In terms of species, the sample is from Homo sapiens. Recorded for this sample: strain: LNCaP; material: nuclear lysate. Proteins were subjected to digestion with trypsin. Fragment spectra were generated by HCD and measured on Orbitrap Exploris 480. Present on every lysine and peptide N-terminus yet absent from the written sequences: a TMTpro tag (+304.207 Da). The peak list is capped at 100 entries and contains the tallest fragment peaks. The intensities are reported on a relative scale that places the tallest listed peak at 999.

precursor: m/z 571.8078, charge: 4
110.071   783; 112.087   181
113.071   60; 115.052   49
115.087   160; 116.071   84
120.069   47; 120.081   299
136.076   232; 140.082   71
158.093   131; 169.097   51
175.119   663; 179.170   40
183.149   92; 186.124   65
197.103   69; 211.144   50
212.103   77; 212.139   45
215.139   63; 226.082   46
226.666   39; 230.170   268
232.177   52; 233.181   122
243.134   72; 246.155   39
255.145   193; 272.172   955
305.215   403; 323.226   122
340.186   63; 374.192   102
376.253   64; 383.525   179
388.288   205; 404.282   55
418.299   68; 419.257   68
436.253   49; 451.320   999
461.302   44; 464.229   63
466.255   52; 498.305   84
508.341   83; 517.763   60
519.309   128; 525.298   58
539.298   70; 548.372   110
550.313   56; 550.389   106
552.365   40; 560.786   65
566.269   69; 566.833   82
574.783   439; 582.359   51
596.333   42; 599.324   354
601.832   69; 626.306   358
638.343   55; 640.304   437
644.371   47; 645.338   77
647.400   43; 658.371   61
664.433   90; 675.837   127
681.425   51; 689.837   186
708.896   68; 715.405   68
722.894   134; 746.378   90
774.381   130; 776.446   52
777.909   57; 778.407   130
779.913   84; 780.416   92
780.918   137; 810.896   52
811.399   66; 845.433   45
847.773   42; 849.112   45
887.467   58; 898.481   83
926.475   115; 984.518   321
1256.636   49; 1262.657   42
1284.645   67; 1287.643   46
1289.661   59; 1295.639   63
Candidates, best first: {"AFDRHCNMVLENVK": "99%"}
PTMs: only the fixed ones
Molecular formula: C87[13C]14H164N24[15N]4O27S2
Calculated monoisotopic mass: 2283.2113 Da
Error: -4.0 ppm
Share of listed intensity explained: 35%
Backbone bonds with an ion: 11 of 13
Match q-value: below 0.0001
Neutral mass: 2283.202 Da
Order taken from the database: F2-D3, R4-H5
Marked peaks: 451.320 y1+; 110.071 immonium H; 574.783 b7++; 640.304 b8++; 305.215 tag ion; 120.081 immonium F; 689.837 b9++; 112.087 immonium R-NH3; 383.525 b7+++; 550.389 y2+; 746.378 b10++; 664.433 y3+; 566.269 b7-NH3++; 811.399 b11++ 13C; 376.253 b1+; 517.763 b6++; 638.343 b3+; 466.255 b5++; 810.896 b11++; 647.400 y3-NH3+